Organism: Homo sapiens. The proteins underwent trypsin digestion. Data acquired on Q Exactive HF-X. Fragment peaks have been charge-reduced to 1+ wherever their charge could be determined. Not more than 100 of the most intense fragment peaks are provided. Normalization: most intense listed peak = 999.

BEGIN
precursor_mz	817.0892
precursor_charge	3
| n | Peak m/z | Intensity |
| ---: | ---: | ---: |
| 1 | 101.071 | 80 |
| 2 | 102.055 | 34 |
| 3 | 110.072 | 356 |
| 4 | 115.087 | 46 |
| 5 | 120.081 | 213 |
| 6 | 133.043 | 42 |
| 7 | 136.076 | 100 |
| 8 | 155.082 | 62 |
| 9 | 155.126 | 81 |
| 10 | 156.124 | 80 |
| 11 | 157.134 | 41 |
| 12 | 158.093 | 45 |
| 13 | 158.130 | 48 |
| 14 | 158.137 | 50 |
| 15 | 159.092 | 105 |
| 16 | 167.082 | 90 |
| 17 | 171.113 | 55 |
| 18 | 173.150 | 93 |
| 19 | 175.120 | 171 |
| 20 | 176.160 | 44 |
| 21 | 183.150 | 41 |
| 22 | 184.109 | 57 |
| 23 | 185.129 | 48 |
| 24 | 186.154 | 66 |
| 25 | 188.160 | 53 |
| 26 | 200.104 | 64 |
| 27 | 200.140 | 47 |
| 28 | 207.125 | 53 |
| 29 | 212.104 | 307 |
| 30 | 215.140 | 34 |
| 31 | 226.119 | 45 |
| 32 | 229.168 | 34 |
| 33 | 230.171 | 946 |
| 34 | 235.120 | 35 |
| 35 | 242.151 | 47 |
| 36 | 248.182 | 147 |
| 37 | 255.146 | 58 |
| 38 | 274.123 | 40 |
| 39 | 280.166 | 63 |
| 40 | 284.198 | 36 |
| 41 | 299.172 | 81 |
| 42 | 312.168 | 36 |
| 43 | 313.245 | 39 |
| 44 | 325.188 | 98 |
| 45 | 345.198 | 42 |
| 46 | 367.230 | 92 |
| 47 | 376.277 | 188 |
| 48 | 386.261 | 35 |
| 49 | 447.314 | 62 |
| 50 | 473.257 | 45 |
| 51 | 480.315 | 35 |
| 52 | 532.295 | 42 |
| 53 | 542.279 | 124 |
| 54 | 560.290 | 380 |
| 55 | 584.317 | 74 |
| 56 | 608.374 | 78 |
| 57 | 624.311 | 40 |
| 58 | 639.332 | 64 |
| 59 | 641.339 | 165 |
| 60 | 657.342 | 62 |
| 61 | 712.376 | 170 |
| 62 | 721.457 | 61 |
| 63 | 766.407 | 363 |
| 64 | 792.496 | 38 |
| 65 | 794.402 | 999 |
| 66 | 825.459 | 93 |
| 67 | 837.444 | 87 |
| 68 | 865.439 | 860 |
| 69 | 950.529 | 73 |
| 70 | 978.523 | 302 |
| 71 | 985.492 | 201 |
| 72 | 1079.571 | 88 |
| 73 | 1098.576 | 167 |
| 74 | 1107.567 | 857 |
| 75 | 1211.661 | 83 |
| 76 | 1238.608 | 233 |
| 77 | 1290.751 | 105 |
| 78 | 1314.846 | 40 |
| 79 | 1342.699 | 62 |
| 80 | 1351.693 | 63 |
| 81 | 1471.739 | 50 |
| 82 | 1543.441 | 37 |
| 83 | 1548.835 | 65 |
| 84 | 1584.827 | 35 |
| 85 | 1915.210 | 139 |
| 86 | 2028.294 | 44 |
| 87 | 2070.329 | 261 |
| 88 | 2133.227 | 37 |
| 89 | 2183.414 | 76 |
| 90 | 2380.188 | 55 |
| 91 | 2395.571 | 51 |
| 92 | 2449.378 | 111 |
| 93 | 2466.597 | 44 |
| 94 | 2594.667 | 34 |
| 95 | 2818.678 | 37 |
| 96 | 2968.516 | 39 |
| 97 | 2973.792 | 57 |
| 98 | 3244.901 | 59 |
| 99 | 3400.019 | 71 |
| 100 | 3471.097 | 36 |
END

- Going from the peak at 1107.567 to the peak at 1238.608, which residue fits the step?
  The residue matching the gap of 131.041 is methionine (M), residue mass 131.040.

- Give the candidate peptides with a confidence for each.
  (+229.16)-DAGSPHALEMLLC(+57.02)LAGPASGPR
How sure: 0.99

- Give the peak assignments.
  imm(E) (102.055), imm(H) (110.072), imm(C(cam)) (133.043), int. GP (155.082), int. AL-CO (157.134), y1-NH3 (158.093), y1 (175.120), int. AL (185.129), y4-NH3++ (200.104), int. PH-CO (207.125), int. AGP (226.119), cleaved tag (230.171), int. PH (235.120), int. LAG (242.151), y2-NH3 (255.146), int. LC(+57.02) (274.123), y3-NH3 (312.168), b1 (345.198), b3 (473.257), a4 (532.295), b4-H2O (542.279), b4 (560.290), y6 (584.317), y7-NH3 (624.311), b5-H2O (639.332), y7 (641.339), b5 (657.342), y8 (712.376), a6 (766.407), b6 (794.402), y9 (825.459), a7 (837.444), b7 (865.439), a8 (950.529), b8 (978.523), y10 (985.492), a9 (1079.571), y11 (1098.576), b9 (1107.567), y12 (1211.661), b10 (1238.608), y13 (1342.699), b11 (1351.693), y14 (1471.739), y15 (1584.827)